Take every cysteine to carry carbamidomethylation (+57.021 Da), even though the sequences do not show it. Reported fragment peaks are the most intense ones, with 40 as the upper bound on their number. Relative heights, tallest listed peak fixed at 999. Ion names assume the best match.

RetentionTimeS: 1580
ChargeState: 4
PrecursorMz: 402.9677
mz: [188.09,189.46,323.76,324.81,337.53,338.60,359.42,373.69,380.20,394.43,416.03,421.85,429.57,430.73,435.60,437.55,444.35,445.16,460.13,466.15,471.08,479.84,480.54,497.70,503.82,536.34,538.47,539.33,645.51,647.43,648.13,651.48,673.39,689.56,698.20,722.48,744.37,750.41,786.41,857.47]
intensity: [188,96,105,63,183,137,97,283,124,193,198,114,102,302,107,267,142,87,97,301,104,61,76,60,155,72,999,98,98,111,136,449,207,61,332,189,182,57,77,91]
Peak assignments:
| m/z | ion |
|---|---|
| 430.73 | y7 2+ |
| 437.55 | y3 |
| 444.35 | b7 2+ |
| 471.08 | b8-H2O 2+ |
| 479.84 | b8 2+ |
| 536.34 | b9 2+ |
| 538.47 | y4 |
| 539.33 | y4 iso1 |
| 647.43 | y10 2+ |
| 651.48 | y5 |
| 698.20 | y11 2+ |
| 722.48 | y6 |
| 750.41 | b6 |
Sequence: TLTYRDHAITYVR - confident, 99%
Mods: none; Elemental formula: C72H113N21O21; Intensity explained: 47%; Stretches of unproven order: T1-L2, Y4-D6, Y11-R13

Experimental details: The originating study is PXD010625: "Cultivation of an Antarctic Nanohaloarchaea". Sample details: run type: fraction series; organism: Candidatus Nanohaloarchaeum antarcticus with Halorubrum lacusprofundi (enrichment co-culture); material: cells (whole cell protein extract); extract: SDS-PAGE gel slice, in-gel trypsin digest; fraction: gel slice below 52 kDa. The proteins had been digested by trypsin. Spectra from Orbitrap Fusion Lumos. Fragment tolerance: 0.5 m/z.